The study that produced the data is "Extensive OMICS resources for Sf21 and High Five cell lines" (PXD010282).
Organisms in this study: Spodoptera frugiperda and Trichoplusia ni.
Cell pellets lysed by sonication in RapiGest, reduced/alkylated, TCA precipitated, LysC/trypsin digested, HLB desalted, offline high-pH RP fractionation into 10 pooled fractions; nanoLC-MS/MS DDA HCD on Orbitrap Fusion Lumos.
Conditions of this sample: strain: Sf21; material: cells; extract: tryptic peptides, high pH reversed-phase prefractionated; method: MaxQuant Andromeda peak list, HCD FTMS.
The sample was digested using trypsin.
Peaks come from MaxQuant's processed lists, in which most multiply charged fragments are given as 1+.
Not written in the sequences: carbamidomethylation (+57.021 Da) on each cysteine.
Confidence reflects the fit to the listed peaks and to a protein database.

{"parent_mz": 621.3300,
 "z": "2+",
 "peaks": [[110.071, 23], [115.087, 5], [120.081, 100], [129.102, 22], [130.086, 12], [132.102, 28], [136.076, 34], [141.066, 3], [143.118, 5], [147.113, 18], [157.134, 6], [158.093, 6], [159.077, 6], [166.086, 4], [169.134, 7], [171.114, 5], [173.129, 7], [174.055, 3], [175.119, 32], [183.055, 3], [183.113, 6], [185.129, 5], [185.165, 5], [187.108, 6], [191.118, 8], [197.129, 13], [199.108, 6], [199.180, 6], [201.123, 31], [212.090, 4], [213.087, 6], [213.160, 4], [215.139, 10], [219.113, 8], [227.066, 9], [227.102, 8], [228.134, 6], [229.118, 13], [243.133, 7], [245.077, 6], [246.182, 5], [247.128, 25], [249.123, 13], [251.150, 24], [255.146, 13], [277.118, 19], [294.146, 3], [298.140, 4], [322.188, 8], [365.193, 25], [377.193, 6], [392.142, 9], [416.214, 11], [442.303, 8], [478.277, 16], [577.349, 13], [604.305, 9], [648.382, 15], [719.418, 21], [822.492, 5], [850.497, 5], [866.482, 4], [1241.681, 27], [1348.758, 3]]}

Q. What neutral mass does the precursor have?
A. The neutral mass is 1240.645 Da, from (m/z − 1.00728) × 2.

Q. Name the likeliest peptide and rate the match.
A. LHNLVAAFEDL
Match probability: 0.99

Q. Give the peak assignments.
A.
110.07 imm H
120.08 imm F
132.10 y1
229.12 y2-H2O
247.13 y2
251.15 b2
365.19 b3
392.14 internal-FED
478.28 b4
577.35 b5
648.38 b6
719.42 b7
866.48 b8